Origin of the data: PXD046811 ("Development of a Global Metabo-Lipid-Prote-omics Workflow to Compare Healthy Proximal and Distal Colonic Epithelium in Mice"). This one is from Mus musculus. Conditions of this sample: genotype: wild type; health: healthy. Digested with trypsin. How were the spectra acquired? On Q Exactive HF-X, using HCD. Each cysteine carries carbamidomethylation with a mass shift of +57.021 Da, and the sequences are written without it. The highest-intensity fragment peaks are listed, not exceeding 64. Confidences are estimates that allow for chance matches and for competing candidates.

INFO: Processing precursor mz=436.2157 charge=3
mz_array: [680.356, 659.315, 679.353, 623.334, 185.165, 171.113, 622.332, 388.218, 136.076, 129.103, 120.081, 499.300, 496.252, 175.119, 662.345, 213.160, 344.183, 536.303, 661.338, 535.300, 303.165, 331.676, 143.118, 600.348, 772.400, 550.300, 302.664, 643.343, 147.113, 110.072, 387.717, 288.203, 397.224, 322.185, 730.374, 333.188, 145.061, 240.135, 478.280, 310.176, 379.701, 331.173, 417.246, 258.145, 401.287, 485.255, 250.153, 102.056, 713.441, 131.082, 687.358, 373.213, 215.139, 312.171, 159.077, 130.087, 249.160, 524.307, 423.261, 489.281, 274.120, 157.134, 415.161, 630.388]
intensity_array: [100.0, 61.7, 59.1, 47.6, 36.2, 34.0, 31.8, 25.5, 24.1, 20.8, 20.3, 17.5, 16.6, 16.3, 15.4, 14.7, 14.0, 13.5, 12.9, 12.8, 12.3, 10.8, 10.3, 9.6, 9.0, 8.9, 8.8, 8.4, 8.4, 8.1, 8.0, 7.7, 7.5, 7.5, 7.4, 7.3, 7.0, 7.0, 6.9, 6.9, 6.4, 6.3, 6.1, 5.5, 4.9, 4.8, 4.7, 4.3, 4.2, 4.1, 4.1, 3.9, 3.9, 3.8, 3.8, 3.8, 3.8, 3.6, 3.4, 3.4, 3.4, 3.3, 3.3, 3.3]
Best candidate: DGFEKSPEELR, 0.90
PTMs: none; Precursor mass error: +4.0 ppm; Matched intensity: 10%; Bonds covered: 5 of 10; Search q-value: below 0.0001; From protein: Thiosulfate sulfurtransferase (Tst, P52196); Residues: 220-230; Observed mass: 1305.625 Da; Stretches of unproven order: D1-K5, P7-E8
Explained peaks:
102.056,imm(E)
120.081,imm(F)
145.061,a2
175.119,y1
288.203,y2
417.246,y3
485.255,y8-18(2+)
643.343,y5
730.374,y6